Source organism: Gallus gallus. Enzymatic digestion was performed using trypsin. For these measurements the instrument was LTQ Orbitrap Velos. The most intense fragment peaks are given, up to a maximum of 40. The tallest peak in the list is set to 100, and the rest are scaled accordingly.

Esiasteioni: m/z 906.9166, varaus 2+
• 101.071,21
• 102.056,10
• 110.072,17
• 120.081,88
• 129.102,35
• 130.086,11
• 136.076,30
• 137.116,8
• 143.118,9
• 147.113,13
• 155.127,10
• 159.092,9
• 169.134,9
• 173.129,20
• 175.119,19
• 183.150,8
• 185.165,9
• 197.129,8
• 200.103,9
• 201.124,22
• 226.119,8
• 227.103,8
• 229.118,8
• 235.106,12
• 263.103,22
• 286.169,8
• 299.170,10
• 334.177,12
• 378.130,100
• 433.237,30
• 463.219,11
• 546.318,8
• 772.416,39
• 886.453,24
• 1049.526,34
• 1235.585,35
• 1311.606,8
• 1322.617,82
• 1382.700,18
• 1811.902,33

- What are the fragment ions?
  155.127 (y1 +K[Label:13C(6)15N(2)]); 286.169 (y2 +M); 433.237 (y3 +F); 546.318 (y4 +I); 772.416 (y6 +PE); 886.453 (y7 +N); 1049.526 (y8 +Y); 1235.585 (y10 +GE); 1322.617 (y11 +S); 263.103 (b2 +FD); 378.130 (b3 +D); 137.116 (y1-H2O); 235.106 (a2); 173.129 (int. LS-CO); 201.124 (int. LS); 227.103 (int. PE); 229.118 (int. DL); 102.056 (imm E); 120.081 (imm F); 136.076 (imm Y)

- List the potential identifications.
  {"FDDLSGEYNPEIFMK[Label:13C(6)15N(2)]": "99%"}

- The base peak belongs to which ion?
  mz=378.130; ion=b3; description=the first 3 residues (FDD), charge 1+

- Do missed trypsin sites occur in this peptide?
  None present.

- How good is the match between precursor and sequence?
  m/z (calc) = 906.9157; error = +1.0 ppm.